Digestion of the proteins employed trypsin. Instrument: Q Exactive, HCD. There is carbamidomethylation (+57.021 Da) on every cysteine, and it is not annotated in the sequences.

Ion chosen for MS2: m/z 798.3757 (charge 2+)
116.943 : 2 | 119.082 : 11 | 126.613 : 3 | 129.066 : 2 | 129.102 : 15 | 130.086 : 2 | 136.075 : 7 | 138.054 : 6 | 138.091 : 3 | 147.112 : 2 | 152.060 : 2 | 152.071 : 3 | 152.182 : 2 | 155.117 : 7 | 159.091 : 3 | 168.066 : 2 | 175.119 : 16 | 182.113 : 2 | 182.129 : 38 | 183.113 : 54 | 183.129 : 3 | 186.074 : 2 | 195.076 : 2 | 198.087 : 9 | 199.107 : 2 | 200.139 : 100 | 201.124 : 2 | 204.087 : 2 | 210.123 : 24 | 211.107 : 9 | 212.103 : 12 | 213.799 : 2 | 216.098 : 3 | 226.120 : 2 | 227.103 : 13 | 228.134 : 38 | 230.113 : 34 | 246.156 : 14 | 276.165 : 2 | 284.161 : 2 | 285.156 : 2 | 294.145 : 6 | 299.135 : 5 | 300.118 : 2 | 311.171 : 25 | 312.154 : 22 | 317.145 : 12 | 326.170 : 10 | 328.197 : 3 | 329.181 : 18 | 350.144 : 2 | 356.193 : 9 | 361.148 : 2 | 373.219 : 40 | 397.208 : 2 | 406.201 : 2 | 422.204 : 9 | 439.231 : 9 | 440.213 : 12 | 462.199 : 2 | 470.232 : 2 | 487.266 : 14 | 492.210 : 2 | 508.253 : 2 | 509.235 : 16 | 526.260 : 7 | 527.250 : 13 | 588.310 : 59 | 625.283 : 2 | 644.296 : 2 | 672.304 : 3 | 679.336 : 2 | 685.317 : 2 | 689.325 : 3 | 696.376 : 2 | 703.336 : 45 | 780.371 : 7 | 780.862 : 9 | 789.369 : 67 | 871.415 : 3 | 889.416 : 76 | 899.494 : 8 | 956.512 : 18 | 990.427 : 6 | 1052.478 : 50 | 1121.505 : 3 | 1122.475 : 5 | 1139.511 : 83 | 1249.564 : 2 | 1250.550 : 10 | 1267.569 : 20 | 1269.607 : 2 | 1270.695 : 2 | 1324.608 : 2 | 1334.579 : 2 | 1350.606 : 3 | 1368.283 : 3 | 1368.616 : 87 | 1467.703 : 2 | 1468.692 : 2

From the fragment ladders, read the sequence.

The precursor m/z of 798.3757 at charge 2+ translates to a neutral mass of 1594.737 Da.

Stepping through the y ions from the C-terminus, beginning from water plus a proton (19.018):
y1 175.119: +156.101 = R
y2 276.165: +101.046 = T
y3 373.219: +97.054 = P
y4 487.266: +114.047 = N
y5 588.310: +101.044 = T
y6 703.336: +115.026 = D
y7 889.416: +186.080 = W
y8 1052.478: +163.062 = Y
y9 1139.511: +87.033 = S
y10 1267.569: +128.058 = Q
y11 1368.616: +101.047 = T
Gap from the last y ion to MH+: 227.13 = maybe A + R, or L/I + N, or Q + V; order not shown

Take a proton (1.007) as the start and read the b series from the N-terminus:
b2 228.134: +227.127 = maybe A + R, or L/I + N, or Q + V; order not shown
b3 329.181: +101.047 = T

From these steps alone: [227.127]TQSYWDTNPTR.

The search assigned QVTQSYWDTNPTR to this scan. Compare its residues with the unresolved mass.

QV weighs 227.127, for the gap of 227.127.
Calculated mass 1594.738 Da; observed 1594.737 Da.

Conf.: near certain, 99%
Matched peaks:
175.119: y1+
276.165: y2+
373.219: y3+
487.266: y4+
588.310: y5+
703.336: y6+
889.416: y7+
1052.478: y8+
1139.511: y9+
1267.569: y10+
1368.616: y11+
228.134: b2+
329.181: b3+
356.193: y3-NH3+
470.232: y4-NH3+
1121.505: y9-H2O+
1122.475: y9-NH3+
1249.564: y10-H2O+
1250.550: y10-NH3+
625.283: y10-H2O++
1350.606: y11-H2O+
210.123: b2-H2O+
211.107: b2-NH3+
311.171: b3-H2O+
312.154: b3-NH3+
439.231: b4-H2O+
440.213: b4-NH3+
526.260: b5-H2O+
527.250: b5-NH3+
689.325: b6-H2O+
990.427: b8-H2O+
200.139: a2+
789.369: p-H2O++
183.113: VT-H2O internal
198.087: QS-H2O internal
199.107: PT internal
201.124: VT internal
212.103: NP internal
216.098: QS internal
230.113: TQ internal
299.135: TQS-H2O internal
317.145: TQS internal
136.075: imm(Y)
159.091: imm(W)